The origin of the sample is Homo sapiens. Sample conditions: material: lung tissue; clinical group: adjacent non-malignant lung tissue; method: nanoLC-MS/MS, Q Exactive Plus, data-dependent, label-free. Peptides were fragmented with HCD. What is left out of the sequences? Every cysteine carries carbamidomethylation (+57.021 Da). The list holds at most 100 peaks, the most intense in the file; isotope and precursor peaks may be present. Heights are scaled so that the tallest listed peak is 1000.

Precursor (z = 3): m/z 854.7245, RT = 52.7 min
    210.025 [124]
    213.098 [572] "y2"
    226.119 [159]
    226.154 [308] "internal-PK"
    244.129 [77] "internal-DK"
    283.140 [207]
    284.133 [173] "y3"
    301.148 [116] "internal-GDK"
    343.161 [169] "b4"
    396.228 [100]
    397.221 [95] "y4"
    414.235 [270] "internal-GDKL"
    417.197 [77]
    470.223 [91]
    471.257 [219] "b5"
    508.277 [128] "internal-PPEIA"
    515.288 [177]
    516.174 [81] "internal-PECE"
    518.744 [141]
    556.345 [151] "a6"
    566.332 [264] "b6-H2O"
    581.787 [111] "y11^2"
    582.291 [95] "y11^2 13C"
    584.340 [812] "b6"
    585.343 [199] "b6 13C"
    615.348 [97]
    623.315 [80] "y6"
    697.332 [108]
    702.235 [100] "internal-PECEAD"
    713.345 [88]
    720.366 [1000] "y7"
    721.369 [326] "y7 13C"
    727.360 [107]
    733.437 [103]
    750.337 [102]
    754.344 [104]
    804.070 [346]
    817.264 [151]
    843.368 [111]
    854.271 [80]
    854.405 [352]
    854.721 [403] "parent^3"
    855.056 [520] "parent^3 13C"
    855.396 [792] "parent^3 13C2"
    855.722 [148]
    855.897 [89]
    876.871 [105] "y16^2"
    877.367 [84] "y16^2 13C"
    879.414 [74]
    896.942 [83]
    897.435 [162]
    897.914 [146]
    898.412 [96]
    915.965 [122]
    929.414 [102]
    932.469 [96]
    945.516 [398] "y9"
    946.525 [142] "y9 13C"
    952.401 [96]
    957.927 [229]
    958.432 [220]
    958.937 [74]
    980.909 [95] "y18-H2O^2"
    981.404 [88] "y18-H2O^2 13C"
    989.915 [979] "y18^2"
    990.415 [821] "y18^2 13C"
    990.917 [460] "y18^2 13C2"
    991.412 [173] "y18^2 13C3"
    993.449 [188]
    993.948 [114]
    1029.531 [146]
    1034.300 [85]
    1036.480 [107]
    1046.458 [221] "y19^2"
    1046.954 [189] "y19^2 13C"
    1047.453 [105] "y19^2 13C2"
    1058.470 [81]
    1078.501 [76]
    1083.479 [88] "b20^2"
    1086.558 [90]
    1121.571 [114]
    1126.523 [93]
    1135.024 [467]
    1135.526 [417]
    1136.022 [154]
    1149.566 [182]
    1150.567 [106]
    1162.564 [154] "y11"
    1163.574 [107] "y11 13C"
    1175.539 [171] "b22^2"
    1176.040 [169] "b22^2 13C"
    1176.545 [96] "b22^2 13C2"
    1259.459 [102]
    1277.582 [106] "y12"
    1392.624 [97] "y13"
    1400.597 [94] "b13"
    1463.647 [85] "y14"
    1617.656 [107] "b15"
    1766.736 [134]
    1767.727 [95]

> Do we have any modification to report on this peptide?
Nope.

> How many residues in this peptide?
It contains 24 residues.

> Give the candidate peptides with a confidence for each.
AVGDKLPECEADDGCPKPPEIAHG (almost certain)

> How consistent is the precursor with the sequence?
Taking 854.7248 as the calculated m/z, the error equals -0.4 ppm.

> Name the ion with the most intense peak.
Peak m/z 720.366 -> y7: the last 7 residues (PPEIAHG), charge 1+.

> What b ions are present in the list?
b4, b5, b6, b13, b15, b20 and b22.